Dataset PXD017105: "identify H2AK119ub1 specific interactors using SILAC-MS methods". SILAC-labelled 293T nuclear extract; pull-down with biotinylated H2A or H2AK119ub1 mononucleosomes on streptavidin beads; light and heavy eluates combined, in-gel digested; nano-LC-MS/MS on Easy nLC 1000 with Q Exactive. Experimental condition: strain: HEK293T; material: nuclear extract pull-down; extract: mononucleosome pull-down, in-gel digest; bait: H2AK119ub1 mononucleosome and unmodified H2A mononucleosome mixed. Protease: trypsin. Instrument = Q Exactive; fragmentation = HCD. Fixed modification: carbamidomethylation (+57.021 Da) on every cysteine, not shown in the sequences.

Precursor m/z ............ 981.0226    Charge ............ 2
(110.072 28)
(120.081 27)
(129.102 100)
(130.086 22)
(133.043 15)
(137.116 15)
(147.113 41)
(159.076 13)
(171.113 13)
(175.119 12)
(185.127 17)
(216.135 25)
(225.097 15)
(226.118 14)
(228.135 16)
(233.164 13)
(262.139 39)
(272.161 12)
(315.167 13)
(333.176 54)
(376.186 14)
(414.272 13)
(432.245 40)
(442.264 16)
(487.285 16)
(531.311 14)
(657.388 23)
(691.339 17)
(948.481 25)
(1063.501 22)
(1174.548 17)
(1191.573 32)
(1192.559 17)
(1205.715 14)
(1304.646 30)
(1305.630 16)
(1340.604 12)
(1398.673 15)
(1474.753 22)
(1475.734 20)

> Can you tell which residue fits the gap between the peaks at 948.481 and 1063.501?
The distance between the peaks is 115.020, which fits the residue mass of aspartate (D), 115.027.

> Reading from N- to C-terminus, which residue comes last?
Lysine (K)

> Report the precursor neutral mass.
1960.031 Da = 2 × (m/z − 1.00728).

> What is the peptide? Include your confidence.
SKTGLGLLQDSGLCVVADK
Certainty: 99%

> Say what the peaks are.
129.10	y(1)-H2O+
130.09	y(1)-NH3+
133.04	Imm-C(cam)
147.11	y(1)+
159.08	int TG
171.11	int GL
216.14	b(2)+
228.14	int GLG
262.14	y(2)+
272.16	int TGL
315.17	y(3)-H2O+
333.18	y(3)+
432.25	y(4)+
487.29	b(5)+
531.31	y(5)+
657.39	b(7)+
691.34	y(6)+
948.48	y(9)+
1063.50	y(10)+
1174.55	y(11)-NH3+
1191.57	y(11)+
1304.65	y(12)+
1474.75	y(14)+

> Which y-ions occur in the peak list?
y1, y2, y3, y4, y5, y6, y9, y10, y11, y12 and y14.

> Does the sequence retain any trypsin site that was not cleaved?
Total missed: 1 (after K2).